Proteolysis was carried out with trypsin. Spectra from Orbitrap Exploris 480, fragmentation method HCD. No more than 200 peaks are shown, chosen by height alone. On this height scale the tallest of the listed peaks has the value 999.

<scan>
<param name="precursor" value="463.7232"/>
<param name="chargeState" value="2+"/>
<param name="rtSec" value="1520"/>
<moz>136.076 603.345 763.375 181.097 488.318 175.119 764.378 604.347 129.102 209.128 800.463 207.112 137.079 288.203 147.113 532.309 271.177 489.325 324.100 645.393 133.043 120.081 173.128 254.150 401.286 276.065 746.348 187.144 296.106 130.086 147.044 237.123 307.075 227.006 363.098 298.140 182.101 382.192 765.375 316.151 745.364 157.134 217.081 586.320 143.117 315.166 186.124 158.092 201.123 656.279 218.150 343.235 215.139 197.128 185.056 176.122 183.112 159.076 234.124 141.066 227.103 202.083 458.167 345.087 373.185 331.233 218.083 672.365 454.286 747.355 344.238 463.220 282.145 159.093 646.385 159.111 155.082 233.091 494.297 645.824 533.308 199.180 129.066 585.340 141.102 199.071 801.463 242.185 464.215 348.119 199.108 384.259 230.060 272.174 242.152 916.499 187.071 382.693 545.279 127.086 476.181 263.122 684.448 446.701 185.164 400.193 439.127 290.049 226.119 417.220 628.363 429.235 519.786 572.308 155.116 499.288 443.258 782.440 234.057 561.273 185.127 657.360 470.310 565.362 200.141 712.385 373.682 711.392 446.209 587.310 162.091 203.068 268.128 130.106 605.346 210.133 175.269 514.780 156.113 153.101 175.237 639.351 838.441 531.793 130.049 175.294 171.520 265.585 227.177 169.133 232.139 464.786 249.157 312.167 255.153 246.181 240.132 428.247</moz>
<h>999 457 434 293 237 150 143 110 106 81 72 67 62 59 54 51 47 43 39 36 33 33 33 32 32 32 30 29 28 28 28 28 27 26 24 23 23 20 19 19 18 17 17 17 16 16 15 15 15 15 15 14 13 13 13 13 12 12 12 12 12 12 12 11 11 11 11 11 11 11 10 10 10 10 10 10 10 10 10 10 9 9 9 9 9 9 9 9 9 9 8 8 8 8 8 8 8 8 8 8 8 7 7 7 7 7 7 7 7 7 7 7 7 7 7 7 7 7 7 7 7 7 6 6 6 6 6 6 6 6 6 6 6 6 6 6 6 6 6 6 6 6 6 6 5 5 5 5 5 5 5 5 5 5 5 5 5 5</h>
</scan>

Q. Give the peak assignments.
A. 133.043 immonium C(cam), 136.076 immonium Y, 137.079 immonium Y M+1, 158.092 y1-NH3, 173.128 int SI-CO, 175.119 y1, 183.112 int SI-H2O, 185.056 int DS-H2O, 199.180 int IL-CO, 201.123 int SI, 203.068 int DS, 227.177 int IL, 271.177 y2-NH3, 276.065 int C[+57.0215]D, 288.203 y2, 296.106 a2, 298.140 int DSI-H2O, 316.151 int DSI, 324.100 b2, 345.087 int C[+57.0215]DS-H2O, 363.098 int C[+57.0215]DS, 373.185 y6-H2O^2, 373.682 y6-NH3^2, 382.192 y6^2, 382.693 y6^2 M+1, 384.259 y3-NH3, 401.286 y3, 429.235 int DSIL, 439.127 b3, 470.310 y4-H2O, 476.181 int C[+57.0215]DSI, 488.318 y4, 489.325 y4 M+1, 585.340 y5-H2O, 586.320 y5-NH3, 603.345 y5, 604.347 y5 M+1, 605.346 y5 M+2, 745.364 y6-H2O, 746.348 y6-NH3, 747.355 y6-NH3 M+1, 763.375 y6, 764.378 y6 M+1, 765.375 y6 M+2

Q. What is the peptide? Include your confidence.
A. YC[+57.0215]DSILR
Certainty: secure, 99%

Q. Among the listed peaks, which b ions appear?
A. b2 and b3.